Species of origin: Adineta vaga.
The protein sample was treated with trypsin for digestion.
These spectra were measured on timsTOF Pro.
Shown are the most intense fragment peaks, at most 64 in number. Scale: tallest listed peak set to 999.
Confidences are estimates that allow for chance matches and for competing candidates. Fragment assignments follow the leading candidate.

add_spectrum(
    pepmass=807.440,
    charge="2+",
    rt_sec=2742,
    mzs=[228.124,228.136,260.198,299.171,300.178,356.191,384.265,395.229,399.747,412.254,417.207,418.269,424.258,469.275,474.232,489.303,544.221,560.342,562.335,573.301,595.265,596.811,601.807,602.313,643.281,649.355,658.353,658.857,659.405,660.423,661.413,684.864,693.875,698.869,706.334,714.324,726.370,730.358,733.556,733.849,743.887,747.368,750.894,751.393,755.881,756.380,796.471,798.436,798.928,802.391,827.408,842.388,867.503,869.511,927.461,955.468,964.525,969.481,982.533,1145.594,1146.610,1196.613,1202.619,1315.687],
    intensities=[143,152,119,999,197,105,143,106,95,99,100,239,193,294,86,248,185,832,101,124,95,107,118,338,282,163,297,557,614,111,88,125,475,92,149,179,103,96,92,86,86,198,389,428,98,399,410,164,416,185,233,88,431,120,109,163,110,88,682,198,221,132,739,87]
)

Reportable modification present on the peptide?
Modifications to report: none.

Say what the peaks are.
[(260.20, "y2"), (418.27, "y4"), (489.30, "y5"), (560.34, "y6"), (659.41, "y7"), (796.47, "y8"), (867.50, "y9"), (982.53, "y10"), (1145.59, "y11"), (573.30, "y11^2"), (1202.62, "y12"), (601.81, "y12^2"), (1315.69, "y13"), (658.35, "y13^2"), (693.88, "y14^2"), (750.89, "y15^2"), (228.14, "b2"), (299.17, "b3"), (412.25, "b4"), (469.28, "b5"), (747.37, "b7"), (955.47, "b9"), (1196.61, "b12"), (964.53, "y10-H2O"), (649.36, "y13-H2O^2"), (684.86, "y14-H2O^2"), (395.23, "b4-NH3"), (798.44, "precursor-H2O^2"), (798.93, "precursor-NH3^2"), (356.19, "int(NALG)"), (751.39, "y15^2 iso1")]

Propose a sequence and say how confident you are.
LNALGYDAHVAAGTLK
Assignment confidence: 0.99

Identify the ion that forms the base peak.
m/z 299.171 is assigned as b3, that is, the first 3 residues (LNA), charge 1+.